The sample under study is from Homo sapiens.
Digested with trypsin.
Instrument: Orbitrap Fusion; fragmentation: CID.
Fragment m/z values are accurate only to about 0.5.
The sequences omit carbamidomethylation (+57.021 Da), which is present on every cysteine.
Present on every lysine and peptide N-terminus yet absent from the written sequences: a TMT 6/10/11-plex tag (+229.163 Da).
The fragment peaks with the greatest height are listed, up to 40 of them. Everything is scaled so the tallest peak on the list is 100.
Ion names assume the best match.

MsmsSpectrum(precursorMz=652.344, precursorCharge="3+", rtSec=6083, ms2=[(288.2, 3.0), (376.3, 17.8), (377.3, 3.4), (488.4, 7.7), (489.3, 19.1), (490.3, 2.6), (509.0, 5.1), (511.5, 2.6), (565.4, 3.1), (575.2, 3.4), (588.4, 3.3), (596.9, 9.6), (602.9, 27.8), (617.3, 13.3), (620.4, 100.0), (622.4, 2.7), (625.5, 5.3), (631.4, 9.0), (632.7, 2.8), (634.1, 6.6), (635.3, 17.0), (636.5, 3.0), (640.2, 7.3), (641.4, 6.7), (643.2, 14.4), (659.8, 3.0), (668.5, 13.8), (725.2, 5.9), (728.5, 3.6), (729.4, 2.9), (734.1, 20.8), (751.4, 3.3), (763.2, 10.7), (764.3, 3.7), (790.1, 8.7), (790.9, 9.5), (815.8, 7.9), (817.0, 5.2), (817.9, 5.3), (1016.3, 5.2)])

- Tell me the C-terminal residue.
  The residue is lysine (K).

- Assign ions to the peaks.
  376.3 -> y1 +K; 489.3 -> y2 +L; 620.4 -> y3 +M; 751.4 -> y4 +M; 596.9 -> y8++; 488.4 -> b3 +NGS; 635.3 -> b4 +F; 763.2 -> b5 +Q; 602.9 -> b9++; 668.5 -> b10++ +M; 734.1 -> b11++ +M; 790.9 -> b12++ +L; 617.3 -> b4-H2O; 377.3 -> y1 isotope; 490.3 -> y2 isotope; 764.3 -> b5 isotope

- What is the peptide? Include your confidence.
    NGSFQPTNEMMLK, probability 99%

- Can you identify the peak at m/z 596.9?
  The ion observed at m/z 596.9 is y8++. It represents the last 8 residues (PTNEMMLK), charge 2+.

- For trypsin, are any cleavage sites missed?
  No.